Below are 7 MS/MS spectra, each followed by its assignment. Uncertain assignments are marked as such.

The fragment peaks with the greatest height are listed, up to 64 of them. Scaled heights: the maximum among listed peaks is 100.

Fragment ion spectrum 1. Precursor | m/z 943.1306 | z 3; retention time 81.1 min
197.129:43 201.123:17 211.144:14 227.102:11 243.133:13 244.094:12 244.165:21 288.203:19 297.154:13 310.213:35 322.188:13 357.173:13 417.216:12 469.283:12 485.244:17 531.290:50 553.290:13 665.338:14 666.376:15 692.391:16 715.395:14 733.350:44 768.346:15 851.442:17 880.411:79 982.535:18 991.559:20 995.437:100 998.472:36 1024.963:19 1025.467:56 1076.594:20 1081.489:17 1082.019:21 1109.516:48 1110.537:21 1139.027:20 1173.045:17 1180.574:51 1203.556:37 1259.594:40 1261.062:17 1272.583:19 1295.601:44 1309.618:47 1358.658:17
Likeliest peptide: IPVIENLGATLDQFDAIDFSDNEIR with a sodium ion in place of a proton (+21.982 Da) (unlocalised) [40%]; or something else [60%]
Measured neutral mass: 2826.370 Da
Peak annotations:
211.144	b(2)
288.203	y(2)
310.213	b(3)
531.290	y(4)
666.376	b(6)
733.350	y(6)
880.411	y(7)
991.559	b(10)-NH3
995.437	y(8)
1024.963	y(18)++
1081.489	y(19)++
1259.594	y(22)++

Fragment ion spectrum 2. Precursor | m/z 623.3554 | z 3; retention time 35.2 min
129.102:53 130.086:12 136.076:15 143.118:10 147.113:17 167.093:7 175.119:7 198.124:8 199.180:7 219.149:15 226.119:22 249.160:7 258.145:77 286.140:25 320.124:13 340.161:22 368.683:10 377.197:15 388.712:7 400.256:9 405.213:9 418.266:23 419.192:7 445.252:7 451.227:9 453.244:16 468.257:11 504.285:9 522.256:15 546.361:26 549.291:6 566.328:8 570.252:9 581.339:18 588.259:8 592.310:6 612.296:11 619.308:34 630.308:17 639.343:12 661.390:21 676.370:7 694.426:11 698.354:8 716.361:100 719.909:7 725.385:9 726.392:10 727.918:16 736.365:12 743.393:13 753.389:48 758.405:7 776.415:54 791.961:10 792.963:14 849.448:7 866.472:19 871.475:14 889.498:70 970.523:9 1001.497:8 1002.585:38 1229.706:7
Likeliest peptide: (cam)-DLKPQNLLIDDKGTIK [50%]; or D(cam)LKPQNLLIDDKGTIK [20%]; or something else [30%]
The fragments leave the site open.
Measured neutral mass: 1867.044 Da
Peak annotations, assuming the first:
129.102	y(1)-H2O
130.086	y(1)-NH3
147.113	y(1)
198.124	int(PQ-CO)
226.119	int(PQ)
258.145	a(2)
286.140	b(2)
340.161	int(PQN)
368.683	b(6)-NH3++
377.197	b(6)++
388.712	y(7)++
400.256	y(4)-H2O
418.266	y(4)
445.252	y(8)++
453.244	int(PQNL)
468.257	int(KPQN)
546.361	y(5)
566.328	int(PQNLL)
639.343	b(5)
661.390	y(6)
727.918	y(13)++
736.365	b(6)-NH3
753.389	b(6)
758.405	y(7)-H2O
776.415	y(7)
791.961	y(14)++
849.448	b(7)-NH3
866.472	b(7)
889.498	y(8)
1002.585	y(9)
1229.706	y(11)

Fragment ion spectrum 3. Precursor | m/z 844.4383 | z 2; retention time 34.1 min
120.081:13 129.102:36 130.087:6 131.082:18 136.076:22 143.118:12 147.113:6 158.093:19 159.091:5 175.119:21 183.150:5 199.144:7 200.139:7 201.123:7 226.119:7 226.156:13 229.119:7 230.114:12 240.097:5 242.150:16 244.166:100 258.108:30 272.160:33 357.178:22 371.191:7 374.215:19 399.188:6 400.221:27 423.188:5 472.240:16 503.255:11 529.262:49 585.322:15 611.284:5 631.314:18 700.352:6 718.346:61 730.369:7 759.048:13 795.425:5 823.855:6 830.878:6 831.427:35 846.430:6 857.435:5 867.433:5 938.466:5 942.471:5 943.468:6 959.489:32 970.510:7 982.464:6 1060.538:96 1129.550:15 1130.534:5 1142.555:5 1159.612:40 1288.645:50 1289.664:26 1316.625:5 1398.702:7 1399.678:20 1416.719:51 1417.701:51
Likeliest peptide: (cam)-TLQEVTQLSQEAQR [50%]; or something else [50%]
Measured neutral mass: 1686.862 Da
Peak annotations:
131.082	a(1)
158.093	y(1)-NH3
175.119	y(1)
201.123	int(VT)
229.119	int(EV)
230.114	int(TQ)
240.097	int(QE-H2O)
242.150	int(LQ)
244.166	a(2)
258.108	int(QE)
272.160	b(2)
357.178	int(QEV)
371.191	int(LQE)
374.215	y(3)
400.221	b(3)
503.255	y(4)
529.262	b(4)
631.314	y(5)
700.352	y(12)-NH3++
718.346	y(6)
831.427	y(7)
857.435	b(7)
942.471	y(8)-NH3
943.468	y(8)-NH3 M+1
959.489	y(8)
970.510	b(8)
1060.538	y(9)
1159.612	y(10)
1288.645	y(11)
1398.702	y(12)-H2O
1399.678	y(12)-NH3
1416.719	y(12)

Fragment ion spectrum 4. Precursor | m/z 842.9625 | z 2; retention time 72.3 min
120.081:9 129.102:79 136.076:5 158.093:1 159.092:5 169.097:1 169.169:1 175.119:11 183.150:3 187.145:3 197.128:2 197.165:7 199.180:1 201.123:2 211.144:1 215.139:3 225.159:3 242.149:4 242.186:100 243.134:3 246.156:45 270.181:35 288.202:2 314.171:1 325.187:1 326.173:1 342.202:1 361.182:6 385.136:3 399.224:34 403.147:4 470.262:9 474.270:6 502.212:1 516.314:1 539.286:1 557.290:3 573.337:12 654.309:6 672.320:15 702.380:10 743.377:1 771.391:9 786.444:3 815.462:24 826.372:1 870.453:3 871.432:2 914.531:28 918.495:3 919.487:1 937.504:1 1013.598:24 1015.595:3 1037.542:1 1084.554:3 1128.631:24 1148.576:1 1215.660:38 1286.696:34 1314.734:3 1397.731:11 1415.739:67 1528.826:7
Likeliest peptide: (cam)-VIEASDVVLEVLDAR [80%]; or something else [20%]
Measured neutral mass: 1683.910 Da
Peak annotations:
129.102	a(1)
158.093	y(1)-NH3
175.119	y(1)
215.139	int(IE-CO)
242.186	a(2)
243.134	int(IE)
246.156	y(2)
270.181	b(2)
314.171	int(IEA)
342.202	int(VLE)
361.182	y(3)
399.224	b(3)
403.147	int(EASD)
470.262	b(4)
474.270	y(4)
539.286	b(5)-H2O
557.290	b(5)
573.337	y(5)
654.309	b(6)-H2O
672.320	b(6)
702.380	y(6)
771.391	b(7)
815.462	y(7)
870.453	b(8)
914.531	y(8)
1013.598	y(9)
1128.631	y(10)
1215.660	y(11)
1286.696	y(12)
1397.731	y(13)-H2O
1415.739	y(13)
1528.826	y(14)

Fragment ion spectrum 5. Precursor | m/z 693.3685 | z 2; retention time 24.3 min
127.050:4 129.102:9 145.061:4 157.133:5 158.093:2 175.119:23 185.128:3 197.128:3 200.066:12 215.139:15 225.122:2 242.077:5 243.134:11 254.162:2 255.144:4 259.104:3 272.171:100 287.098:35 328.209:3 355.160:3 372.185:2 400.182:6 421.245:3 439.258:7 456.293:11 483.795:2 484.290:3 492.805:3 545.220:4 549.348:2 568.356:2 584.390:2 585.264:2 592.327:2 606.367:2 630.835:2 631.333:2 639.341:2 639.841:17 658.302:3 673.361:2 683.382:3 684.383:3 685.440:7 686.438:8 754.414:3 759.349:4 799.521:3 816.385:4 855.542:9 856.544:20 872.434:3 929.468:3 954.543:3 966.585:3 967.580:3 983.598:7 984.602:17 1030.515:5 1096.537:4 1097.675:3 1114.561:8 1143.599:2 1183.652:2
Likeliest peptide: ELLTLDEK(cam)DPR [30%]; or ELLTLD(cam)EKDPR [15%]; or ELLTLDEKD(cam)PR [15%]; or ELLTLDE(cam)KDPR [10%]; or something else [30%]
The fragments leave the site open.
Measured neutral mass: 1384.722 Da
Peak annotations, assuming the first:
158.093	y(1)-NH3
175.119	y(1)
215.139	a(2)
225.122	b(2)-H2O
243.134	b(2)
254.162	y(2)-H2O
255.144	y(2)-NH3
272.171	y(2)
400.182	y(6)-NH3++
439.258	b(4)-H2O
545.220	int(DEK(cam)D)
816.385	y(6)
929.468	y(7)
1030.515	y(8)
1114.561	b(9)
1143.599	y(9)

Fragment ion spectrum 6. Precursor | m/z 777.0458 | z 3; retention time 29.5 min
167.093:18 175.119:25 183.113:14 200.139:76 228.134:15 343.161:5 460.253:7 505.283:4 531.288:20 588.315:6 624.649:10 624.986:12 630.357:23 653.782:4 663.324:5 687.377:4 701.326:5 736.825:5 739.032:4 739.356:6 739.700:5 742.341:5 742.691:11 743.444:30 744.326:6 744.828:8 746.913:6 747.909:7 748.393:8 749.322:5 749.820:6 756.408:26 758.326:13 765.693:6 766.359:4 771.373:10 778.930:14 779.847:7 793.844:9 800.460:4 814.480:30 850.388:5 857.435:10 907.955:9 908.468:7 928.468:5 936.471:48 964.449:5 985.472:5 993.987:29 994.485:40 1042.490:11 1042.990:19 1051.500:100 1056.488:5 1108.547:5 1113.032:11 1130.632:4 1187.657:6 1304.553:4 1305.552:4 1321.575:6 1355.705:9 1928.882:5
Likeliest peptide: NIDDGTSDRPYSH(cam)ALVAGIDR [90%]
Precursor error: +2.6 ppm
Explained intensity: 71%
Bonds covered: 15 of 20
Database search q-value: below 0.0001
Source protein: Large ribosomal subunit protein eL27 (RPL27, P61353)
Measured neutral mass: 2328.116 Da
Residues whose order the peaks leave open: S7-D8, P10-S12, G18-D20
Peak annotations:
175.119	y(1)
200.139	a(2)
228.134	b(2)
343.161	b(3)
460.253	y(4)
531.288	y(5)
630.357	y(6)
739.032	y(20)+++
743.444	y(7)
749.322	b(13)-H2O++
749.820	b(13)-NH3++
756.408	y(13)++
758.326	b(13)++
771.373	p-NH3+++
793.844	b(14)++
814.480	y(8)
850.388	b(15)++
857.435	y(15)++
907.955	y(16)++
936.471	y(17)++
985.472	y(18)-NH3++
993.987	y(18)++
994.485	y(18)++ M+1
1042.490	y(19)-H2O++
1042.990	y(19)-NH3++
1051.500	y(19)++
1321.575	b(12)
1355.705	y(12)

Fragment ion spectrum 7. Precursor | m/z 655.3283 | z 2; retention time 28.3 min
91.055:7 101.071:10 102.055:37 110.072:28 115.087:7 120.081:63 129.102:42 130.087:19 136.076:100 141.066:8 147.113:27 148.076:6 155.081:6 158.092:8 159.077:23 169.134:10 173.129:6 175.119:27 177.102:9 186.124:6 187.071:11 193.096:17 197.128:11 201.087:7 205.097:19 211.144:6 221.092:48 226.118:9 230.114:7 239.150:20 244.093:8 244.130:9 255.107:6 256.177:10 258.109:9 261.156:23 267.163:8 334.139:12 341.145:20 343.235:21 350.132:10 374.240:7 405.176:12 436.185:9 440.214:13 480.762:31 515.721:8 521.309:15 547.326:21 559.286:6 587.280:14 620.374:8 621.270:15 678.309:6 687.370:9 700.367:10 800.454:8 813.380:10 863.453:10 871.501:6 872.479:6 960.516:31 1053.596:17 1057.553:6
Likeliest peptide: YGEPGE(cam)VFINK [75%]; or something else [25%]
Measured neutral mass: 1308.642 Da
Peak annotations:
102.055	imm. E
120.081	imm. F
129.102	y(1)-H2O
130.087	y(1)-NH3
136.076	imm. Y
147.113	y(1)
155.081	int(PG)
159.077	int(GE-CO)
187.071	int(GE)
193.096	a(2)
221.092	b(2)
244.093	int(GE(cam))
244.130	y(2)-NH3
261.156	y(2)
341.145	int(PGE(cam))
350.132	b(3)
374.240	y(3)
440.214	int(PGE(cam)V)
480.762	y(8)++
521.309	y(4)
587.280	int(PGE(cam)VF)
620.374	y(5)
700.367	int(PGE(cam)VFI)
863.453	y(7)
960.516	y(8)

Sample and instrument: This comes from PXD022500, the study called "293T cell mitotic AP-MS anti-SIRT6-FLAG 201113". Organism of origin: Homo sapiens. Paclitaxel-arrested 293T cells lysed, anti-FLAG immunoprecipitation, SDS-PAGE, in-gel tryptic digestion; nano-LC C18 120 min gradient, Q Exactive HF-X DDA, ion trap CID MS/MS; Sequest HT/Proteome Discoverer and SAINT scoring. Digestion was done with trypsin. Peptides were fragmented with HCD.